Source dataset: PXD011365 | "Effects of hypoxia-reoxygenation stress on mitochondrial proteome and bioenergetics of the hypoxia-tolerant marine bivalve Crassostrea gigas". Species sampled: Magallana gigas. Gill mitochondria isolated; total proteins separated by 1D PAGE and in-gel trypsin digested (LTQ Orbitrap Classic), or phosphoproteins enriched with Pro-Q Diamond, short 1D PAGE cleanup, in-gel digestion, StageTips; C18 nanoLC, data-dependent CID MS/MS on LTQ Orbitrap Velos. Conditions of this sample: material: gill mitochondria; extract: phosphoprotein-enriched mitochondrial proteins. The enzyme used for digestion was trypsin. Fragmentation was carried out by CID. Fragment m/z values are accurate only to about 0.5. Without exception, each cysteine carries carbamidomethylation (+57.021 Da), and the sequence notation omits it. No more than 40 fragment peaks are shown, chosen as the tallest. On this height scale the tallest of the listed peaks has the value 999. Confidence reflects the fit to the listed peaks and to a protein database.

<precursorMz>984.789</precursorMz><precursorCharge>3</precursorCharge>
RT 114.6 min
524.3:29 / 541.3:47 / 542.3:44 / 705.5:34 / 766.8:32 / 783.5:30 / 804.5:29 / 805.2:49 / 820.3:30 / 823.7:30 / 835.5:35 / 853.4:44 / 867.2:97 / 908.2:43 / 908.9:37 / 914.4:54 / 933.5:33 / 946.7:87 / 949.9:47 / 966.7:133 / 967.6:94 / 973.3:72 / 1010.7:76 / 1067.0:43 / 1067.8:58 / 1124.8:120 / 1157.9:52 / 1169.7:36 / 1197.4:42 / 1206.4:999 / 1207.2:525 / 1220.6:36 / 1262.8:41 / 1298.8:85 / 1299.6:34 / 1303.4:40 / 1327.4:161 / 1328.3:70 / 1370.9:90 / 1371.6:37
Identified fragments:
y21^2+	1206.4
y24^2+	1327.4
y17^2+	966.7
y20^2+	1124.8
y15^2+	867.2
y25^2+	1370.9
y26^3+	946.7
y23^2+	1298.8
y18^2+	1010.7
y19^2+	1067.0
b12	1220.6
b7	705.5
b9	933.5
y13^2+	766.8
y14^2+	823.7
b8	820.3
y7	783.5
Likeliest peptide: DPSGGQYDLSSLSLNDDNYQTIDHVAK
Confidence in the match: 0.99
Mods: none | Elemental formula: C125H190N34O49 | Calculated mass: 2951.3421 Da | Matched intensity: 58% | Backbone bonds with an ion: 13 of 26 | Precursor neutral mass: 2951.345 Da | Residues whose order the peaks leave open: G5-Q6, S11-L12, N15-Q20, T21-K27